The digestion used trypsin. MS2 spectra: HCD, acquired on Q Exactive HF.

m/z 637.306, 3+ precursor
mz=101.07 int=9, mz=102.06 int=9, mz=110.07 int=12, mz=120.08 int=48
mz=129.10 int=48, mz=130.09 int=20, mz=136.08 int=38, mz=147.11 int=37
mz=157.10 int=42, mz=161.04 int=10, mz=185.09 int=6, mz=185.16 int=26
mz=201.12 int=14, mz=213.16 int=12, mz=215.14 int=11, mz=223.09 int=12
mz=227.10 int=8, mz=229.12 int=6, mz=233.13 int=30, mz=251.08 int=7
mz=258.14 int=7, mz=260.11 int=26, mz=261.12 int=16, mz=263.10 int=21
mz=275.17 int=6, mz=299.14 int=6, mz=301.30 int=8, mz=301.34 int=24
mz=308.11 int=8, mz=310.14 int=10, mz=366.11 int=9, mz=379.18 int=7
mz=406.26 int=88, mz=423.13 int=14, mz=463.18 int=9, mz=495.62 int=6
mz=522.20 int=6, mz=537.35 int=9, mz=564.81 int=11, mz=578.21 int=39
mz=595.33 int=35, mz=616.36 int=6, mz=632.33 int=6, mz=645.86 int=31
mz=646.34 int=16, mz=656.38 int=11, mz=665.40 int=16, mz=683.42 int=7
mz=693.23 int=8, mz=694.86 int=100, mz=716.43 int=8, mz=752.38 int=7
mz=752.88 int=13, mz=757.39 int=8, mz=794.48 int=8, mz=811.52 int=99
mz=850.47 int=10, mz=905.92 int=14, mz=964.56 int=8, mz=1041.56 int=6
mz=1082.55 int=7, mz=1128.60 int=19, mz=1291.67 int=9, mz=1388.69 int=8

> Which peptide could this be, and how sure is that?
VGCFDPYSDDPRLGIQK 0.99

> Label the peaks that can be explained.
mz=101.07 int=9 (immonium Q), mz=102.06 int=9 (?), mz=110.07 int=12 (?), mz=120.08 int=48 (immonium F)
mz=129.10 int=48 (a2), mz=130.09 int=20 (y1-NH3), mz=136.08 int=38 (immonium Y), mz=147.11 int=37 (y1)
mz=157.10 int=42 (b2), mz=161.04 int=10 (internal GC), mz=185.09 int=6 (?), mz=185.16 int=26 (?)
mz=201.12 int=14 (?), mz=213.16 int=12 (?), mz=215.14 int=11 (?), mz=223.09 int=12 (internal CF-CO)
mz=227.10 int=8 (?), mz=229.12 int=6 (?), mz=233.13 int=30 (internal PY-CO), mz=251.08 int=7 (internal CF)
mz=258.14 int=7 (y2-NH3), mz=260.11 int=26 (b3), mz=261.12 int=16 (internal PY), mz=263.10 int=21 (internal FD)
mz=275.17 int=6 (y2), mz=299.14 int=6 (?), mz=301.30 int=8 (?), mz=301.34 int=24 (?)
mz=308.11 int=8 (internal GCF), mz=310.14 int=10 (?), mz=366.11 int=9 (internal CFD), mz=379.18 int=7 (?)
mz=406.26 int=88 (y7++), mz=423.13 int=14 (internal GCFD), mz=463.18 int=9 (internal DPYS), mz=495.62 int=6 (?)
mz=522.20 int=6 (b5), mz=537.35 int=9 (internal PRLGI), mz=564.81 int=11 (y10++), mz=578.21 int=39 (internal PYSDD)
mz=595.33 int=35 (?), mz=616.36 int=6 (?), mz=632.33 int=6 (?), mz=645.86 int=31 (?)
mz=646.34 int=16 (y11++), mz=656.38 int=11 (?), mz=665.40 int=16 (?), mz=683.42 int=7 (?)
mz=693.23 int=8 (?), mz=694.86 int=100 (y12++), mz=716.43 int=8 (?), mz=752.38 int=7 (y13++)
mz=752.88 int=13 (y13++ isotope), mz=757.39 int=8 (?), mz=794.48 int=8 (y7-NH3), mz=811.52 int=99 (y7)
mz=850.47 int=10 (?), mz=905.92 int=14 (y16++), mz=964.56 int=8 (?), mz=1041.56 int=6 (y9)
mz=1082.55 int=7 (?), mz=1128.60 int=19 (y10), mz=1291.67 int=9 (y11), mz=1388.69 int=8 (?)

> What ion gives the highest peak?
The peak at m/z 694.86 is assigned to y12++, which represents the last 12 residues (PYSDDPRLGIQK), charge 2+.

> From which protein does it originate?
Lethal(2) giant larvae protein homolog 1 (Llgl1, Q80Y17), residues 502 to 518.

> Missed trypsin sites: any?
Yes: after R12 (1 in all).